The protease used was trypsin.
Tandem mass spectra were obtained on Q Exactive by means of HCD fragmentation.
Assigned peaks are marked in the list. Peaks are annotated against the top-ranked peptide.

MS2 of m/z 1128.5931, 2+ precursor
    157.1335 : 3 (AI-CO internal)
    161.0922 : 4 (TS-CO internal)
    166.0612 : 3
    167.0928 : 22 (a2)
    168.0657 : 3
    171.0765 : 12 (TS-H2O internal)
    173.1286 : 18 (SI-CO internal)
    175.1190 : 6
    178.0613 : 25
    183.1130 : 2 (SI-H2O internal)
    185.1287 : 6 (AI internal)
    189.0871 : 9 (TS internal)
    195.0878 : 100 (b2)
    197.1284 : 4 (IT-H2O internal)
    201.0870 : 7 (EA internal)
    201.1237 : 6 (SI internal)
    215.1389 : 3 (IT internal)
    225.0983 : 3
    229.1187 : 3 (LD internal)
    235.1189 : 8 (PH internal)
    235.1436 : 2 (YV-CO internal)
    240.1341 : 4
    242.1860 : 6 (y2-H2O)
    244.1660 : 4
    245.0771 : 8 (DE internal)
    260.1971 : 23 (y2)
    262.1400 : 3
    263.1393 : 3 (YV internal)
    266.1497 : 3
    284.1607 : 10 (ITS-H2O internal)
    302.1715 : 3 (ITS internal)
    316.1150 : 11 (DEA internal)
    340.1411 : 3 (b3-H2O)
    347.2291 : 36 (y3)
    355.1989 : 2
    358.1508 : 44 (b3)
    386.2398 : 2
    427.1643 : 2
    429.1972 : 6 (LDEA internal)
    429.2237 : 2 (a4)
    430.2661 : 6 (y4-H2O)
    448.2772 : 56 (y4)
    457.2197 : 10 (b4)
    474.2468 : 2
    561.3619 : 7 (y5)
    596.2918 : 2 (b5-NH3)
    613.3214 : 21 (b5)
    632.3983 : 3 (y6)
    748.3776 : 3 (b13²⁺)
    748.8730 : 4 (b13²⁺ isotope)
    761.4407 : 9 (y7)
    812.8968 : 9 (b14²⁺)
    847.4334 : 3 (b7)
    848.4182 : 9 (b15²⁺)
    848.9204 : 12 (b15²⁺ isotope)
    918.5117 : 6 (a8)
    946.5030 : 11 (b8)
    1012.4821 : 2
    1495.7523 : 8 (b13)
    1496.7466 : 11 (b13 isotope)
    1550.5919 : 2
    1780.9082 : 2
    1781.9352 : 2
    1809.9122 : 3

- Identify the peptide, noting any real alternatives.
  GHYVRPHVGTYLDEAITSIK (99%)

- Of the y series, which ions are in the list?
  y2, y3, y4, y5, y6 and y7.